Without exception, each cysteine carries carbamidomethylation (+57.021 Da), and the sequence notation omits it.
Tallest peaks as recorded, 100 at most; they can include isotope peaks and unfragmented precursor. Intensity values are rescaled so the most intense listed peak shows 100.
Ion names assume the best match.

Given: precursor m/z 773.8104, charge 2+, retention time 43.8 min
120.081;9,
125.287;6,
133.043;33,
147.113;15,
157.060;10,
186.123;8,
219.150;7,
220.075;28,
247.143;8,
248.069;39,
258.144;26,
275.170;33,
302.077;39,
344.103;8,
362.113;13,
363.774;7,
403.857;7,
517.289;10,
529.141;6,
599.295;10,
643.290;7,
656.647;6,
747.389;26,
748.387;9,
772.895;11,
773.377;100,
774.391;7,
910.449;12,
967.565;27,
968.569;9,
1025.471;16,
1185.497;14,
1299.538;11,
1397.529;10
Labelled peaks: 248.069 b2, 133.043 a1, 275.170 y2, 220.075 a2, 258.144 y2-17, 747.389 y6, 1025.471 y8, 147.113 y1, 1185.497 y9, 362.113 b3, 910.449 y7, 1299.538 y10, 517.289 y4, 748.387 y6 M+1, 344.103 b3-18
Rank 1: CSNCDYTEEIQK
Estimated confidence: almost certain
Explained intensity: 50% | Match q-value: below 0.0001 | Species: Liquorilactobacillus hordei | Neutral mass: 1545.606 Da | Residues the ladder does not order: C1-S2, T7-E8, E9-I10

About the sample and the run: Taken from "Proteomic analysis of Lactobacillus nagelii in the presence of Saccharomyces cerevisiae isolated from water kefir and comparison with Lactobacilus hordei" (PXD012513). The sample: organism: Liquorilactobacillus hordei; strain: TMW 1.1822; material: whole culture cells; treatment: none (single culture); time: 10 hour; medium: water kefir medium. The digestion used trypsin. Instrument used: Q Exactive HF. Fragmentation used: HCD.